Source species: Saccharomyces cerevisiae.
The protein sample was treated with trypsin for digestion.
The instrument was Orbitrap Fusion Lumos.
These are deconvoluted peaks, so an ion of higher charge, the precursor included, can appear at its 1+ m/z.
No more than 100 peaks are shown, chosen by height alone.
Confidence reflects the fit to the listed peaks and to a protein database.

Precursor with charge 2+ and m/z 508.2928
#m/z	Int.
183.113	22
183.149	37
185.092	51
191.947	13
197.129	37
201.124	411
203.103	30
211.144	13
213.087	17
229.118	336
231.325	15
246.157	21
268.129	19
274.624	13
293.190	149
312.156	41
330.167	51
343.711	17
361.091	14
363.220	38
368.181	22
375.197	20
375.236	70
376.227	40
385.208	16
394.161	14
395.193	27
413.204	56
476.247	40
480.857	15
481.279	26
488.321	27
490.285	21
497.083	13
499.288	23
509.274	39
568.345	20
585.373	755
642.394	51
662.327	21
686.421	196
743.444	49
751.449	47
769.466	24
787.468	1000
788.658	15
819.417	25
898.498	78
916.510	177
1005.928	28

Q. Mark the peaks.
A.
mz,ion
375.24,y3 +SIR
488.32,y4 +I
585.37,y5 +P
293.19,y5^2
686.42,y6 +T
343.71,y6^2
787.47,y7 +T
916.51,y8 +E
229.12,b2 +VE
330.17,b3 +T
568.35,y5-NH3
898.50,y8-H2O
312.16,b3-H2O
413.20,b4-H2O
201.12,a2
499.29,parent-H2O^2
183.15,internal PI-CO
185.09,internal TT-H2O
203.10,internal TT
211.14,internal PI

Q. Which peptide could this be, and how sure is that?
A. VETTPISIR
How sure: almost certain, 99%

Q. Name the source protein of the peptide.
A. Proteasome-interacting protein CIC1 (CIC1, P38779), residues 202 to 210.

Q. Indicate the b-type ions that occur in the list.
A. b2 and b3.